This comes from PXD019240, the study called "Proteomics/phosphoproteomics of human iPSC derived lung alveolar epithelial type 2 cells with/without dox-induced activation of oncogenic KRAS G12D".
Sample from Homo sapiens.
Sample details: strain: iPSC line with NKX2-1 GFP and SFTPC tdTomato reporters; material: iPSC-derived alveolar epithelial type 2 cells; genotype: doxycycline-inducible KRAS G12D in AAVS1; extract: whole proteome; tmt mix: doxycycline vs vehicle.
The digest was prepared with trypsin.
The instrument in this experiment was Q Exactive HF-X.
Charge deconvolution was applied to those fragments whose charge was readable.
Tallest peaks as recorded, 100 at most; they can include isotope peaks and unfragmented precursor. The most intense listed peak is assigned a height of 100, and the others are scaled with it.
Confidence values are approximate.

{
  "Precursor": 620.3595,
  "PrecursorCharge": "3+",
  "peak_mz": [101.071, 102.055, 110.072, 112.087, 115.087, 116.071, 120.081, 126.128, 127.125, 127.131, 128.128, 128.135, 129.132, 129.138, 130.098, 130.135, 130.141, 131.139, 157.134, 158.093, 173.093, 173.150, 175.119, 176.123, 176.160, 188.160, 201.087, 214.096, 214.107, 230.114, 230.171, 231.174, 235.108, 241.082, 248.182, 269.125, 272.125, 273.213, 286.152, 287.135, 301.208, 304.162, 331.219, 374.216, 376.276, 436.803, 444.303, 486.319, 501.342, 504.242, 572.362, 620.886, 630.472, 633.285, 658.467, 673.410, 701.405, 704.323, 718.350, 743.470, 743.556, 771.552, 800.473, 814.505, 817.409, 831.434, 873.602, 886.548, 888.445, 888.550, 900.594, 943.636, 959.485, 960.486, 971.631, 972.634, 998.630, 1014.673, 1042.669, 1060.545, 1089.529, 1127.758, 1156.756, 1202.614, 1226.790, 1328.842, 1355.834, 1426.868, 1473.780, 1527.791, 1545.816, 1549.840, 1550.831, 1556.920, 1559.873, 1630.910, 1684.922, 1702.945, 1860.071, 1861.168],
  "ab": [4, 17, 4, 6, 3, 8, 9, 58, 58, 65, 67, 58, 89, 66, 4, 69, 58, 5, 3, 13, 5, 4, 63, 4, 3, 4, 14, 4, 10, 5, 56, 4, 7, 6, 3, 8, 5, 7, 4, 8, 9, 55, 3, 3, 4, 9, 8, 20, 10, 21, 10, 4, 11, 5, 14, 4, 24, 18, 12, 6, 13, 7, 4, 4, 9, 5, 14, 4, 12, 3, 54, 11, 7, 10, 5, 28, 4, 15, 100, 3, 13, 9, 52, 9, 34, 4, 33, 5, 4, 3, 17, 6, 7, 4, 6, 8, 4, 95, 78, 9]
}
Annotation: 175.119 = y1, 304.162 = y2, 504.242 = y4, 633.285 = y5, 704.323 = y6, 817.409 = y7, 888.445 = y8, 959.485 = y9, 301.208 = b1, 658.467 = b2, 771.552 = b3, 900.594 = b4, 971.631 = b5, 486.319 = b5++, 1042.669 = b6, 1226.790 = b8, 1355.834 = b9, 1426.868 = b10, 158.093 = y1-NH3, 286.152 = y2-H2O, 287.135 = y2-NH3, 273.213 = a1, 630.472 = a2, 743.556 = a3, 943.636 = a5, 1014.673 = a6, 173.093 = int(EA-CO), 201.087 = int(EA), 272.125 = int(EAA), 102.055 = imm(E), 112.087 = imm(R-NH3), 230.171 = intact tag, 126.128 = tag reporter, 127.125 = tag reporter, 127.131 = tag reporter, 128.128 = tag reporter, 128.135 = tag reporter, 129.132 = tag reporter, 129.138 = tag reporter, 130.135 = tag reporter, 130.141 = tag reporter, 131.139 = tag reporter, 176.123 = y1 13C, 231.174 = intact tag 13C
Peptide: [TMT6plex]-AK[TMT6plex]LEAAIAEAEER
Chance of being right: 0.99
Mods: a TMT 6/10/11-plex tag on the N-terminus and a TMT 6/10/11-plex tag on K2
Formula: C75[13C]8H141N19[15N]2O26
Theoretical neutral mass: 1858.0566 Da
Precursor mass error: +0.1 ppm
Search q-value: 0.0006
From protein: Keratin, type II cytoskeletal 7 (KRT7, P08729)
Taxon: Homo sapiens
Neutral mass: 1858.057 Da